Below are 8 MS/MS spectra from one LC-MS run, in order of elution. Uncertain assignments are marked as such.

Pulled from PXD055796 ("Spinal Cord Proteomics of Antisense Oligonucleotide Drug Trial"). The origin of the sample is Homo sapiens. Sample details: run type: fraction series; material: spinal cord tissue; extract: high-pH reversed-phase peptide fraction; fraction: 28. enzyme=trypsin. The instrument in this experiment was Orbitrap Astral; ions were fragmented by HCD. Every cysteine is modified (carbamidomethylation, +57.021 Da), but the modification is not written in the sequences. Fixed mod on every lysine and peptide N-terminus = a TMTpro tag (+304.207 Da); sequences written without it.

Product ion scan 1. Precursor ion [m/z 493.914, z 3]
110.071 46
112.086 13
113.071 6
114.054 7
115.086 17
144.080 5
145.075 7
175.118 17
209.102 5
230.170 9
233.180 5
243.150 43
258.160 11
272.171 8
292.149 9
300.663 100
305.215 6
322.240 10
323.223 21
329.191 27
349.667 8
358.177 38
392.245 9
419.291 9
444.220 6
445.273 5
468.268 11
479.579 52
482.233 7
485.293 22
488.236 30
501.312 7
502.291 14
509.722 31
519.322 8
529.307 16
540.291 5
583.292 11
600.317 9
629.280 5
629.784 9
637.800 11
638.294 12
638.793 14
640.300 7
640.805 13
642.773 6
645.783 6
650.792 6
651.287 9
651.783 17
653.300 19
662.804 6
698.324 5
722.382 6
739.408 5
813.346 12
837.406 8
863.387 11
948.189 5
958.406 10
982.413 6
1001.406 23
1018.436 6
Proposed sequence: R[+0.9840]GMDDDRGPR [90%]
Species: Homo sapiens
Fragment matches:
y1	175.118
y2	272.171
y3	329.191
y4	485.293
y4²⁺	243.150
y5	600.317
y5²⁺	300.663
y6²⁺	358.177
y9	1018.436
y9²⁺	509.722
b2	519.322
y4-NH3	468.268
y5-NH3	583.292
y5-NH3²⁺	292.149
y6-NH3	698.324
y6-NH3²⁺	349.667
y7-NH3	813.346
y9-NH3	1001.406
b2-H2O	501.312
b2-NH3	502.291
b5-NH3	863.387
prec-NH3³⁺	488.236
immonium R-NH3	112.086
cleaved tag	305.215

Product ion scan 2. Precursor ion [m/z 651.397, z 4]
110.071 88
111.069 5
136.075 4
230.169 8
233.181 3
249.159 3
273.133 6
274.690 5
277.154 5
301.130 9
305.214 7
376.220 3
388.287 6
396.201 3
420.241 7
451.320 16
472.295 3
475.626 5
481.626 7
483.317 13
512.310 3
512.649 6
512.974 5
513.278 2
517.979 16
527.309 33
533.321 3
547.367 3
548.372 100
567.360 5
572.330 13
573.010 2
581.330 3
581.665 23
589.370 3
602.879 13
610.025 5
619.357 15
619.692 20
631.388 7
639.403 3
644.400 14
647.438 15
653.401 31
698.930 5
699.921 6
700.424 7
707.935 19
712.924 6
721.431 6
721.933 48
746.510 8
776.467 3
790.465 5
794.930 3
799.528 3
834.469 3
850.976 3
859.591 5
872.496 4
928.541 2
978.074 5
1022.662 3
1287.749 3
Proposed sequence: DIKPAATHHYLVVPK picked at isotope +1 [99%]
Species: Homo sapiens
Fragment matches:
y1	451.320
y2	548.372
y2²⁺	274.690
y3	647.438
y4	746.510
y5	859.591
y6	1022.662
b1	420.241
b2	533.321
b3²⁺	483.317
b5²⁺	567.360
b6²⁺	602.879
b7²⁺	653.401
b8²⁺	721.933
b8³⁺	481.626
b9²⁺	790.465
b9³⁺	527.309
b10³⁺	581.665
b11²⁺	928.541
b11³⁺	619.357
b12²⁺	978.074
b7-H2O²⁺	644.400
b8-H2O²⁺	712.924
int. YL-CO	249.159
int. HY-CO	273.133
int. YL	277.154
int. HY	301.130
int. YLV	376.220
int. HYLV	513.278
immonium H	110.071
immonium Y	136.075
cleaved tag	305.214
b11³⁺ isotope	619.692

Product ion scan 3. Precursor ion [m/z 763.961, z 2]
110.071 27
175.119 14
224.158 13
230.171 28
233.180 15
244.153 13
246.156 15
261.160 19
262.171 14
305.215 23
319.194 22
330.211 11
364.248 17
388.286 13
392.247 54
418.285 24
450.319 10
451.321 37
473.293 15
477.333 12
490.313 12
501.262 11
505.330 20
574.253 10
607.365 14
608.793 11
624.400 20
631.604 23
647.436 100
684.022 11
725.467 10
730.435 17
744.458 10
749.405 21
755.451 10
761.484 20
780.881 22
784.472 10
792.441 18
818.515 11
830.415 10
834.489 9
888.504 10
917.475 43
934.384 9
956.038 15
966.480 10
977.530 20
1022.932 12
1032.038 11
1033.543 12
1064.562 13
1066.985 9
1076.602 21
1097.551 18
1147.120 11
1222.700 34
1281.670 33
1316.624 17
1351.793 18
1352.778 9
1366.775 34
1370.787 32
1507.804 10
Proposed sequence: SLFNNPVK [99%]
Species: Homo sapiens
Fragment matches:
y1	451.321
y3	647.436
y4	761.484
b1	392.247
b2	505.330
b6	977.530
b7	1076.602
y4-NH3	744.458
b4-NH3	749.405
a1	364.248
a2	477.333
a3	624.400
prec-NH3²⁺	755.451
cleaved tag	305.215

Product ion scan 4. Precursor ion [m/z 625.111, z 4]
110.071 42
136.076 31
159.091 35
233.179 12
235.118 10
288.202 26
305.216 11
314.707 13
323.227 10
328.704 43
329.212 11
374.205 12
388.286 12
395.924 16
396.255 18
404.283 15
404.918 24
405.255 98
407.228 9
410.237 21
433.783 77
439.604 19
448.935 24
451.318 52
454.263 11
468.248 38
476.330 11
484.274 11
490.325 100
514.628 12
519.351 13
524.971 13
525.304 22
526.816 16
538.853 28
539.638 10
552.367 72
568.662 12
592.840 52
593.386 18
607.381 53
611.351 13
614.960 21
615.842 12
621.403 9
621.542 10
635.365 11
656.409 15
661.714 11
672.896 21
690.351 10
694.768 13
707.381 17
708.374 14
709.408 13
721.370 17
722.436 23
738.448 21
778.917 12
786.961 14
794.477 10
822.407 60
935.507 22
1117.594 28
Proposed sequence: EKLPHMVEWWTK picked at isotope +1 [99%]
Species: Homo sapiens
Fragment matches:
y1	451.318
y2	552.367
y3	738.448
b2²⁺	433.783
b3²⁺	490.325
b4²⁺	538.853
b5²⁺	607.381
b5³⁺	405.255
b6²⁺	672.896
b6³⁺	448.935
b7²⁺	722.436
b8²⁺	786.961
b8³⁺	524.971
int. PH	235.118
immonium H	110.071
immonium W	159.091
cleaved tag	305.216
b8³⁺ isotope	525.304

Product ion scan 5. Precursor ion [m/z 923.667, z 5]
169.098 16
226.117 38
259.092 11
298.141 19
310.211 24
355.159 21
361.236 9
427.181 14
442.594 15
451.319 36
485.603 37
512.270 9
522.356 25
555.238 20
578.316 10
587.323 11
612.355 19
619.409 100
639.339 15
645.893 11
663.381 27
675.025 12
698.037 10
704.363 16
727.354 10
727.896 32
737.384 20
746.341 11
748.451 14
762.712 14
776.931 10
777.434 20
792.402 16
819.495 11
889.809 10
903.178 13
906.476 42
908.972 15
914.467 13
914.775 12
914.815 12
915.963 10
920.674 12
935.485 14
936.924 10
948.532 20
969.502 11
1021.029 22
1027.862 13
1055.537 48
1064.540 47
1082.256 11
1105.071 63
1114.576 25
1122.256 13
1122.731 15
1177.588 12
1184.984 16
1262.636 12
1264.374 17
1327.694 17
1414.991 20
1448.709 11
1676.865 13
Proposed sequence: TEEQKTEVEETAGSVPAEELVEMDAEPQEAEPAK picked at isotope +1 [90%]
Species: Homo sapiens
Fragment matches:
y1	451.319
y2	522.356
y3	619.409
y3²⁺	310.211
y4	748.451
y5	819.495
y6	948.532
y8²⁺	587.323
b4	792.402
b6²⁺	663.381
b7²⁺	727.896
b8²⁺	777.434
b10²⁺	906.476
b13²⁺	1021.029
b14²⁺	1064.540
b18²⁺	1262.636
y8-H2O²⁺	578.316
b14-H2O²⁺	1055.537
b15-H2O²⁺	1105.071
int. PA	169.098
int. PQ	226.117
int. EE	259.092
int. PAE	298.141
int. EPQ	355.159
int. PAEE	427.181
int. PQEAE	555.238

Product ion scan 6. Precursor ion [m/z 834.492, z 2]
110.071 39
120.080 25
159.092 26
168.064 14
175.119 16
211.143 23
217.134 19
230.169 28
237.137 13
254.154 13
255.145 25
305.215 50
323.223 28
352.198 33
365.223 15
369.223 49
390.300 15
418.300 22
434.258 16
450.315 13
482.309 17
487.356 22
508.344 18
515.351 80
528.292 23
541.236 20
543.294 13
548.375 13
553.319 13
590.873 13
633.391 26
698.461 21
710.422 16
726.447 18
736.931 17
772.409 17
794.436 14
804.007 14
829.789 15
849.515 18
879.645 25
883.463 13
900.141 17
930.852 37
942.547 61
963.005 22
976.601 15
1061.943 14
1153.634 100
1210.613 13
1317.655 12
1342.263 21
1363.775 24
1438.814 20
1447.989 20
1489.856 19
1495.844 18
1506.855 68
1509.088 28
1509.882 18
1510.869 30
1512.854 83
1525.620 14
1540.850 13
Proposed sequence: PLPNPSYLLPPR [75%]
Fragment matches:
y1	175.119
y3	369.223
y4	482.309
y8	942.547
y10	1153.634
b2	515.351
b4	726.447
y2-NH3	255.145
y3-NH3	352.198
a2	487.356
cleaved tag	305.215

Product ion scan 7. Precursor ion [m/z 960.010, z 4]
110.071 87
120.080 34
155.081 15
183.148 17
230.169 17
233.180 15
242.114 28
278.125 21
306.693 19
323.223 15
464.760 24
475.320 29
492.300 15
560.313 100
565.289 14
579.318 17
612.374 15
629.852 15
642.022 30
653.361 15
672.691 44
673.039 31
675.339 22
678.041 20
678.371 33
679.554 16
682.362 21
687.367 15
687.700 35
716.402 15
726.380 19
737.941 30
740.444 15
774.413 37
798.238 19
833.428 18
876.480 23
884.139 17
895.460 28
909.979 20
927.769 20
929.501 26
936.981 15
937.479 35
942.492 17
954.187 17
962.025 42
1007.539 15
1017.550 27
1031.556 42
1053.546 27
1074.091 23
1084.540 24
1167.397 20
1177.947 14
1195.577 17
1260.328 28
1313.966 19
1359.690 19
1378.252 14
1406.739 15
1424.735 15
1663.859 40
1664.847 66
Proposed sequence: GLHQMGIKYDGNHIPGSPLQFYVDAINSR picked at isotope +1 [90%]
Species: Homo sapiens
Fragment matches:
y5	560.313
y6	675.339
y7	774.413
y8	937.479
y9	1084.540
y15	1663.859
b2	475.320
b3	612.374
b3²⁺	306.693
b4	740.444
b6²⁺	464.760
b10²⁺	876.480
b12²⁺	962.025
b13³⁺	687.367
y10-NH3	1195.577
int. PGS	242.114
immonium H	110.071
immonium F	120.080
b13³⁺ isotope	687.700

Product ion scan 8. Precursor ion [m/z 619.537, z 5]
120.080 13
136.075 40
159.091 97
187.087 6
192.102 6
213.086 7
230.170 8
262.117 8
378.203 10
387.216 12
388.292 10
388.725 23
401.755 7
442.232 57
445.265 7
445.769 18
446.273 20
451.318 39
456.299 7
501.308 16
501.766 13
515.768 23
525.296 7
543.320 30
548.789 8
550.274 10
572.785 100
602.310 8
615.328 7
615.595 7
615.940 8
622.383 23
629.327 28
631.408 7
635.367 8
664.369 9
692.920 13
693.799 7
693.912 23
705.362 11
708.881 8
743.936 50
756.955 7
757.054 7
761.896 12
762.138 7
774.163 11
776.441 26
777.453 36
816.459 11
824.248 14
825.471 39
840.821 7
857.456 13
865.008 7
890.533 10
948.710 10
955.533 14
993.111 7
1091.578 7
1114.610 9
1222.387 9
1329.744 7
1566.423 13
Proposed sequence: THPDQFNLWYTLDRPPIGWK picked at isotope +1 [99%]
Species: Homo sapiens
Fragment matches:
y1	451.318
y6²⁺	501.308
y10²⁺	743.936
y11²⁺	825.471
b2	543.320
b4²⁺	378.203
b5²⁺	442.232
b6²⁺	515.768
b7²⁺	572.785
b8²⁺	629.327
y11-H2O²⁺	816.459
int. PD	213.086
int. FN	262.117
immonium F	120.080
immonium Y	136.075
immonium W	159.091